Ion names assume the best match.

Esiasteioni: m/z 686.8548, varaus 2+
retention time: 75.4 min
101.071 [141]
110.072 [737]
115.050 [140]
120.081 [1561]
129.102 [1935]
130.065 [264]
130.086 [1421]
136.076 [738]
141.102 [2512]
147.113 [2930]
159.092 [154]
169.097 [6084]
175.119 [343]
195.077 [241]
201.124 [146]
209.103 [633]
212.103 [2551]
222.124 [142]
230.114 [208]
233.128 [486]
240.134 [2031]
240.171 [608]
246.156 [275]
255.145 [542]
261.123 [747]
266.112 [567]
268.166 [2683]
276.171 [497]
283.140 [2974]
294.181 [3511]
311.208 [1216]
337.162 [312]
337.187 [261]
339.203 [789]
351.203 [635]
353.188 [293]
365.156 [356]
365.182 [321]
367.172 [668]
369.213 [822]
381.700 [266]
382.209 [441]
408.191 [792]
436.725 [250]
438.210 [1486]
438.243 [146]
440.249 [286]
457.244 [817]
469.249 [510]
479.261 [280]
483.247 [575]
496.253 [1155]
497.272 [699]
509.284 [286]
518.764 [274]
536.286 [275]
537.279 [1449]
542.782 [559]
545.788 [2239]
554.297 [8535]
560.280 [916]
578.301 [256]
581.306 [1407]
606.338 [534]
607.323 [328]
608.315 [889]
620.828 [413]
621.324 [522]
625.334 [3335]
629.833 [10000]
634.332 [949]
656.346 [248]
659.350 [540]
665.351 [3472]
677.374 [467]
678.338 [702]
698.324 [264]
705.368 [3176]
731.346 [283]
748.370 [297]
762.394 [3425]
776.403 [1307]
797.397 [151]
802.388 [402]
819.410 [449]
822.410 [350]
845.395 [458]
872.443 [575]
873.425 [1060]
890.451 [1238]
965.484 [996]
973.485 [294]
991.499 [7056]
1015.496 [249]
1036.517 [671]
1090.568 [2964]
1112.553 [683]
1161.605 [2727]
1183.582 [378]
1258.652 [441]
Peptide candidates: unidentified
Precursor neutral mass: 1371.695 Da

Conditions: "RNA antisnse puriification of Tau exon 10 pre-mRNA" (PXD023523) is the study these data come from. The sample material stems from Homo sapiens. Sample conditions: strain: SH-SY5Y; material: cells; genotype: stably expressing Tau minigene; treatment: Tau minigene pre-mRNA probe pull-down; extract: RNA antisense purification after UV crosslinking. Digestion of the proteins employed trypsin. The instrument was Q Exactive HF, and the fragmentation method was HCD.